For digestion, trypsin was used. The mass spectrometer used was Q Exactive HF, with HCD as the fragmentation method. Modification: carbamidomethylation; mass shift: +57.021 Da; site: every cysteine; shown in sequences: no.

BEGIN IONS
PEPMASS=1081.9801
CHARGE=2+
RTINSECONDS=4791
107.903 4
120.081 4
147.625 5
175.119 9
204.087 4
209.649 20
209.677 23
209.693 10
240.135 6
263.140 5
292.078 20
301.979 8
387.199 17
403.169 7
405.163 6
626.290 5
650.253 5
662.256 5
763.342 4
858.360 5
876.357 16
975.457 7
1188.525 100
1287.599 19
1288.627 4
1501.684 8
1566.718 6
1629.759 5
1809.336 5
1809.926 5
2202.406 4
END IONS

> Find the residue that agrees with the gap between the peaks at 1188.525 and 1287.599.
Subtraction gives 99.074, which matches the residue mass of valine (V) (99.068).

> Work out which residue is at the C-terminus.
R (arginine).

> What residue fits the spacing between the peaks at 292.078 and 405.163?
Taking the difference yields 113.085, in agreement with leucine or isoleucine (L/I), residue mass 113.084.

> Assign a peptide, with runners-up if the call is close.
MCLEGADVVPAQEIAECDR
Probability correct: 99%

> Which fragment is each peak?
175.119 y1, 292.078 b2, 405.163 b3, 650.253 y5, 662.256 b6, 763.342 y6, 858.360 b8-H2O, 876.357 b8, 1188.525 y10, 1287.599 y11, 1501.684 y13, 1566.718 b15-H2O, 1629.759 y15